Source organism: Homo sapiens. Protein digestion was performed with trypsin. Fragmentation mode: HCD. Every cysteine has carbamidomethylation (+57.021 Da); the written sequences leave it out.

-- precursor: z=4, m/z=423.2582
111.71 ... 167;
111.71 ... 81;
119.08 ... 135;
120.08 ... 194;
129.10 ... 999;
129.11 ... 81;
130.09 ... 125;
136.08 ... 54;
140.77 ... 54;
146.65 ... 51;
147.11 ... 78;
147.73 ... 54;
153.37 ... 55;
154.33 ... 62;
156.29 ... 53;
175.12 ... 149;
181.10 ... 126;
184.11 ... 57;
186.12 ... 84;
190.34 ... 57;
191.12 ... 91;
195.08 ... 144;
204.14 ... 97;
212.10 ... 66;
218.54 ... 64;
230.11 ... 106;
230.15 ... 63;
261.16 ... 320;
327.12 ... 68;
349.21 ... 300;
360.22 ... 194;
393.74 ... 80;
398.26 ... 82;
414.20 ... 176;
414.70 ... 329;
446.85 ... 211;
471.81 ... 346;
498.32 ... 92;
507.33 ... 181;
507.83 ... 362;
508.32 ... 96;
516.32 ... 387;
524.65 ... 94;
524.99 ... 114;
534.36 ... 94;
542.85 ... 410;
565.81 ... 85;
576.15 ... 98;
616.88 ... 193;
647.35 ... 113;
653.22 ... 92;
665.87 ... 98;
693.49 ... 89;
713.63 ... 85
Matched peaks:
147.11  y1
204.14  y2
261.16  y3
360.22  y4
471.81  y9++
507.33  y10++
542.85  y11++
230.11  b2
129.10  y1-H2O
130.09  y1-NH3
186.12  y2-H2O
498.32  y10-H2O++
212.10  b2-H2O
120.08  imm(F)
First choice: TQTKFAATVRLLVGGK
P(correct): 99%
Modified residues: none | Elemental formula: C76H132N22O21 | Calculated mass: 1688.9937 Da | Error: +5.9 ppm | Intensity explained: 40% | Cleavages seen: 8 of 15 | Precursor neutral mass: 1689.004 Da